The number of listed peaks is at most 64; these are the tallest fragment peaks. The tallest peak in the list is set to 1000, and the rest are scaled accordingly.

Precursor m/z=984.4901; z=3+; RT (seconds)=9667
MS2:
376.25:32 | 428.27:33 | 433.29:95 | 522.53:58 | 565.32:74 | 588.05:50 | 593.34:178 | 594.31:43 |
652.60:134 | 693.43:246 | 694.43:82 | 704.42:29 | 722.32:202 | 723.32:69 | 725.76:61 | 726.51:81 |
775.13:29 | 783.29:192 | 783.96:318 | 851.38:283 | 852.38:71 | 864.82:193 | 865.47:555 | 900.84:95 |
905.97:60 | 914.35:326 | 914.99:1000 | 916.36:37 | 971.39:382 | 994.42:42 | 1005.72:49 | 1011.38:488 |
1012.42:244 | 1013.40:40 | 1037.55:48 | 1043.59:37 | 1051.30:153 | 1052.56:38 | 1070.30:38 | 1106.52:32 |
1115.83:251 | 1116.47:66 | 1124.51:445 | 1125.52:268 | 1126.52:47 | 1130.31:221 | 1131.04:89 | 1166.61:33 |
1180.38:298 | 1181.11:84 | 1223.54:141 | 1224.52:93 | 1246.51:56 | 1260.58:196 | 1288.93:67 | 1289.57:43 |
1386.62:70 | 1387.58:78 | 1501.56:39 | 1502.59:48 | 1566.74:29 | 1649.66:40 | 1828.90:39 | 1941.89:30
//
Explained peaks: 376.25 y1 | 433.29 y2 | 593.34 y3 | 722.32 y4 | 851.38 y5 | 1011.38 y6 | 1124.51 y7 | 1223.54 y8 | 1386.62 y9 | 1501.56 y10 | 1130.31 y17++ | 428.27 b2 | 565.32 b3 | 693.43 b4 | 1043.59 b8 | 522.53 b8++ | 588.05 b9++ | 652.60 b10++ | 725.76 b11++ | 783.29 b12++ | 864.82 b13++ | 914.35 b14++ | 971.39 b15++ | 1051.30 b16++ | 1115.83 b17++ | 1180.38 b18++ | 1260.58 b19++ | 704.42 y4-H2O | 994.42 y6-NH3 | 594.31 y3 13C | 694.43 b4 13C | 723.32 y4 13C | 852.38 y5 13C | 1012.42 y6 13C | 1125.52 y7 13C | 1224.52 y8 13C
Proposed peptide: (tmt)-VVHQPGPVMEFDYVIC(cam)EEC(cam)GK(tmt) - very high, 99%
Mods: a TMT 6/10/11-plex tag on the N-terminus, carbamidomethylation on C16, carbamidomethylation on C19 and a TMT 6/10/11-plex tag on K21
Precursor error: +1.7 ppm
Share of listed intensity explained: 65%
Cleavages seen: 16 of 20
Protein match: DNA repair protein complementing XP-A cells (XPA, P23025)
Location: 90-110

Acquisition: Sample organism: Homo sapiens. Recorded for this sample: run type: fraction series; strain: Jurkat; material: cells; health: T-cell acute lymphoblastic leukemia cell line; time: 4 hours; tmt channels: vehicle (DMSO) x3, ALV1 1 µM, ALV2 1 µM; fraction: 4. Protein digestion was performed with trypsin. Instrument: Orbitrap Fusion Lumos, CID. Expect fragment mass errors of up to 0.5 m/z.